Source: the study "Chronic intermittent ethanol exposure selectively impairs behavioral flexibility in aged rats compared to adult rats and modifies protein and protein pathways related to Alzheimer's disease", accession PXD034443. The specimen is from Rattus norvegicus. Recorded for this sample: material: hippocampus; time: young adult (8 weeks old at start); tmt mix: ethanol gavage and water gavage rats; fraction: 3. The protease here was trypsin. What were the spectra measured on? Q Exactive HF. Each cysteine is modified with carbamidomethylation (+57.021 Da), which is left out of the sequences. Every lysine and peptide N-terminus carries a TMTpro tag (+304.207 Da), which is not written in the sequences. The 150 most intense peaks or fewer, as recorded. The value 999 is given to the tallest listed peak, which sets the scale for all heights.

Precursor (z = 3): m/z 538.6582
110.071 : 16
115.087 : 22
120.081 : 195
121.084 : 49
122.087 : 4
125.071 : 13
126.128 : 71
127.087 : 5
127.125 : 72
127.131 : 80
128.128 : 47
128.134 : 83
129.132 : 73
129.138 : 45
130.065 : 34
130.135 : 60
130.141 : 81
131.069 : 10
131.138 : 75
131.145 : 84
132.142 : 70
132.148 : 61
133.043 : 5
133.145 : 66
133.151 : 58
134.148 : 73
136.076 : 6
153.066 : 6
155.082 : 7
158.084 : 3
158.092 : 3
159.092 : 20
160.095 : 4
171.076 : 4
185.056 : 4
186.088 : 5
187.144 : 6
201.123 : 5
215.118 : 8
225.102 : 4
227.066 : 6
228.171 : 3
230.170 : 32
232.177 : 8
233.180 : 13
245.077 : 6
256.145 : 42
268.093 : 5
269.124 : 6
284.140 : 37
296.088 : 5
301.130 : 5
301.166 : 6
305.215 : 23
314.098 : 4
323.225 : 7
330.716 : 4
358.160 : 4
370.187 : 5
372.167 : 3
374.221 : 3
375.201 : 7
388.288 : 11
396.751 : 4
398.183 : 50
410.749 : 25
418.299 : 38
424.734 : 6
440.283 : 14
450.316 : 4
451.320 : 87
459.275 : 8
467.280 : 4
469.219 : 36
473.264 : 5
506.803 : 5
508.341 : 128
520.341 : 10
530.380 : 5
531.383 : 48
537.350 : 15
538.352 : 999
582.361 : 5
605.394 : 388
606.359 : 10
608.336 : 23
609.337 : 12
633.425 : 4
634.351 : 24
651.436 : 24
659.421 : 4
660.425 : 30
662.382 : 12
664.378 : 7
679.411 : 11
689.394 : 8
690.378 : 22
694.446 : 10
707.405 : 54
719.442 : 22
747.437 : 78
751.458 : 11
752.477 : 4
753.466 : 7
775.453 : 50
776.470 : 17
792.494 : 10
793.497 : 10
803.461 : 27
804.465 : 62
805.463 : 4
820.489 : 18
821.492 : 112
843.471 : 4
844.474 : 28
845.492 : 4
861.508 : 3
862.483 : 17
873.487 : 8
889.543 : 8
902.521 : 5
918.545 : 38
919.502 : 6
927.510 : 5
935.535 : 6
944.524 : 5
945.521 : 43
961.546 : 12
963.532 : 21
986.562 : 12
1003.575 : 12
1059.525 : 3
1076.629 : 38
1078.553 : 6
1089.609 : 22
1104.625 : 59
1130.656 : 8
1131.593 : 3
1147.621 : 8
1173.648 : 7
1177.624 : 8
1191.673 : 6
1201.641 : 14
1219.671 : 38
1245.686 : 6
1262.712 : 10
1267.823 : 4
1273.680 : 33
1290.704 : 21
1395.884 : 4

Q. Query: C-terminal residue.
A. The residue is lysine (K).

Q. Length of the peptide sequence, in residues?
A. 9 residues.

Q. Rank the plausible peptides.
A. LIEDSTLSK - very high, 99%

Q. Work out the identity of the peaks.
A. 126.13 (reporter ion), 127.13 (reporter ion), 127.13 (reporter ion), 128.13 (reporter ion), 128.13 (reporter ion), 129.13 (reporter ion), 129.14 (reporter ion), 130.14 (reporter ion), 130.14 (reporter ion), 131.14 (reporter ion), 131.15 (reporter ion), 132.14 (reporter ion), 132.15 (reporter ion), 133.15 (reporter ion), 133.15 (reporter ion), 134.15 (reporter ion), 305.22 (tag ion), 358.16 (int. IED), 418.30 (b1), 451.32 (y1), 520.34 (y2-H2O), 531.38 (b2), 633.43 (y3-H2O), 651.44 (y3), 660.43 (b3), 752.48 (y4), 775.45 (b4), 844.47 (b5-H2O), 862.48 (b5), 935.54 (a6), 945.52 (b6-H2O), 963.53 (b6)

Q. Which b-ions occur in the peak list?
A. b1, b2, b3, b4, b5 and b6.

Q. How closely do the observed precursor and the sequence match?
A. Theoretical m/z 538.6584; mass error -0.3 ppm.

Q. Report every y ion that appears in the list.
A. y1, y3 and y4.